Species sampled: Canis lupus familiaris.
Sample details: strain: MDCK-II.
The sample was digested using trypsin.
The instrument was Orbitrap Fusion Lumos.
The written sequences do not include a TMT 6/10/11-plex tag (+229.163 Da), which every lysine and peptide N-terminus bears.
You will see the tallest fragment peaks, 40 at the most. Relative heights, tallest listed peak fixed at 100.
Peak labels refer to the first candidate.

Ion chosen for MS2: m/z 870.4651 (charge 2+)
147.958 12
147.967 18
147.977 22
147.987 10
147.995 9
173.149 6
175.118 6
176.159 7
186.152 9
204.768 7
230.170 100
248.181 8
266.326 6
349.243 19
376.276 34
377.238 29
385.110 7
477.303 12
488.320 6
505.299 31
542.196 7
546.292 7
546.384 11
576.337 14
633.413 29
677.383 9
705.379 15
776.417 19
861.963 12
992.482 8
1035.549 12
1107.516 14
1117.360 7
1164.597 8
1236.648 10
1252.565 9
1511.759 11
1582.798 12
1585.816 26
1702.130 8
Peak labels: 376.28 y1, 546.38 y3, 633.41 y4, 1035.55 y8, 1164.60 y9, 377.24 b1, 505.30 b2, 576.34 b3, 705.38 b4, 776.42 b5, 992.48 b7, 1107.52 b8, 349.24 a1, 477.30 a2, 677.38 a4, 861.96 precursor-NH3 2+, 230.17 intact tag
Peptide candidates:
#1 FQAEASEDSGLK 99%
Modifications: only the fixed ones; Theoretical neutral mass: 1738.9143 Da; Mass error: +0.8 ppm; Matched intensity: 62%; Bonds covered: 9 of 11; Observed mass: 1738.916 Da